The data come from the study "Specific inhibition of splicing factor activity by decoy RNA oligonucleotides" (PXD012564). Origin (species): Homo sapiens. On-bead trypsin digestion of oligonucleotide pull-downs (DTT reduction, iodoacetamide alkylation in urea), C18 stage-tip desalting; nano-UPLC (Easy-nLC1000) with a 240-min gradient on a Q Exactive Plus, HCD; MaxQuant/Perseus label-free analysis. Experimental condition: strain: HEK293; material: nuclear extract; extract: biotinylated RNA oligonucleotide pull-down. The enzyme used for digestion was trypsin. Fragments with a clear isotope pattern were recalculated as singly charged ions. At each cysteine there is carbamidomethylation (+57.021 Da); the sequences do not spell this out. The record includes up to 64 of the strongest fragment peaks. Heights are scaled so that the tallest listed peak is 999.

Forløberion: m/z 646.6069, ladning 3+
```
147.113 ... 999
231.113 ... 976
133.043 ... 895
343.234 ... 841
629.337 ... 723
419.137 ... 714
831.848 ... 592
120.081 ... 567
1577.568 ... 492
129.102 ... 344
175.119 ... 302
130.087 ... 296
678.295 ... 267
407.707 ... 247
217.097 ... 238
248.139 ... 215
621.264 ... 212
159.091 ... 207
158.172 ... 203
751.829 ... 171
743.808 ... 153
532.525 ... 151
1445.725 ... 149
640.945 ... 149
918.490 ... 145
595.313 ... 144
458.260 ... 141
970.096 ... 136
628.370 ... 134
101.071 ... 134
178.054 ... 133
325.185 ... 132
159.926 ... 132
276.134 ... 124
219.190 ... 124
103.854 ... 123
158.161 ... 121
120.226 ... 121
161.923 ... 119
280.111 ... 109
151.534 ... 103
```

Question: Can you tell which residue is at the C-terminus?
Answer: Lysine, i.e. K.

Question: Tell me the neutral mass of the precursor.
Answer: In daltons, 1936.799, from (m/z − 1.00728) × 3.

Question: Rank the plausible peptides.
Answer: QFCFNCGENWHDPVK
How sure: high, 99%

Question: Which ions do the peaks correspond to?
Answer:
147.113,y1
343.234,y3
458.260,y4
595.313,y5
621.264,y10++
678.295,y11++
751.829,y12++
831.848,y13++
276.134,b2
129.102,y1-H2O
130.087,y1-NH3
419.137,b3-NH3
1577.568,b12-H2O
101.071,a1
248.139,a2
120.081,imm F
133.043,imm C(cam)
159.091,imm W